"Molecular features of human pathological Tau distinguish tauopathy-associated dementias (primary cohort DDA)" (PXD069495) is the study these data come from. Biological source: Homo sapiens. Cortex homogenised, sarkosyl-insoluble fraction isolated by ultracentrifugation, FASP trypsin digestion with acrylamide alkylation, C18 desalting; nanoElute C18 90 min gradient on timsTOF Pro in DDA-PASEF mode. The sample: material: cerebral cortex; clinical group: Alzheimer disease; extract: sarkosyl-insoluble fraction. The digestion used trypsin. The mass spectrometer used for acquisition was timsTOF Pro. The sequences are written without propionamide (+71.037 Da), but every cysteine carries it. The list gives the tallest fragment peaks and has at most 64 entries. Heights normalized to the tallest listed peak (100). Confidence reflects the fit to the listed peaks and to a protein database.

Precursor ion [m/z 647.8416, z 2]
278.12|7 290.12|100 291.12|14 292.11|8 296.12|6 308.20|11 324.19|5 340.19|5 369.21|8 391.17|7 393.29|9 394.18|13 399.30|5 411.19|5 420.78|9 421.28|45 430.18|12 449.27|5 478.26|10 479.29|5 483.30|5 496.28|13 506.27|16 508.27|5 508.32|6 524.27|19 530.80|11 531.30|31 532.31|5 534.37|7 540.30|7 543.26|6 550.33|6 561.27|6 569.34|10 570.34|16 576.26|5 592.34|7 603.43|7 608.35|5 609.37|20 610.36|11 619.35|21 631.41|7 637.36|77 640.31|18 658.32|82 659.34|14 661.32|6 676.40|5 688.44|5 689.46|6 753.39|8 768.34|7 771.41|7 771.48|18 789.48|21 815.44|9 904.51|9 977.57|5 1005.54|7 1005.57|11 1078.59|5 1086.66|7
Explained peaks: 290.12 (y2), 561.27 (y5), 658.32 (y6), 771.41 (y7), 1078.59 (y10), 411.19 (b4), 524.27 (b5), 637.36 (b6), 904.51 (b9), 1005.57 (b10), 430.18 (y4-H2O), 543.26 (y5-H2O), 640.31 (y6-H2O), 753.39 (y7-H2O), 296.12 (b3-H2O), 506.27 (b5-H2O), 619.35 (b6-H2O), 496.28 (a5), 977.57 (a10), 308.20 (internal PPL), 369.21 (internal PLGT), 421.28 (internal PPLL)
Proposed sequence: ESPPLLPLGTPC 0.99
Chemical formula: C58H95N13O18S
Theoretical neutral mass: 1293.6639 Da
Observed mass: 1293.669 Da